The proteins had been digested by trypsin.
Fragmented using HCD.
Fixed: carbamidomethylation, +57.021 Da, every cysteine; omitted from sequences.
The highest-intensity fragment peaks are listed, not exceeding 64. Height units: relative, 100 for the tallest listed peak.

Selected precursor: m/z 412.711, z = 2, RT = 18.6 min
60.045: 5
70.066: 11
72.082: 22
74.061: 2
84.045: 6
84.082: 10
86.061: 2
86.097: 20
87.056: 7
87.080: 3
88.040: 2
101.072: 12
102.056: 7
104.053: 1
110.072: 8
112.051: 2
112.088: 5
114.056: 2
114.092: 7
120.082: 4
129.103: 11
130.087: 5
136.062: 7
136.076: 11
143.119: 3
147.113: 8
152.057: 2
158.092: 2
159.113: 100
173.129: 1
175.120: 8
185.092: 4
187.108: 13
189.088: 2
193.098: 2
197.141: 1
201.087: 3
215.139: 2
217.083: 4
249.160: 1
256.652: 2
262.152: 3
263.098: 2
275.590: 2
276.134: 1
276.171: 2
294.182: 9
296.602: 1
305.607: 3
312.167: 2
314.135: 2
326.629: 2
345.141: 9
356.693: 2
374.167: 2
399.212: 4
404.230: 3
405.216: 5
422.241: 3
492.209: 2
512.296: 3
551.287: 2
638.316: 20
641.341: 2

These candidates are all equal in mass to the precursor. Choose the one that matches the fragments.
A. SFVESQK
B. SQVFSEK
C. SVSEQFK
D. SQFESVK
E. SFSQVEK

The answer is C.

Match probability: 0.99
Explained peaks:
y1 147.113
y2 294.182
y3 422.241
y4 551.287
y5 638.316
b2 187.108
y1-H2O 129.103
y1-NH3 130.087
y2-H2O 276.171
y3-H2O 404.230
y3-NH3 405.216
a1 60.045
a2 159.113
internal SE-CO 189.088
internal SE 217.083
internal QF 276.134
internal SEQ 345.141
internal SEQF 492.209
immonium V 72.082
immonium E-H2O 84.045
immonium K-NH3 84.082
immonium Q 101.072
immonium E 102.056
immonium F 120.082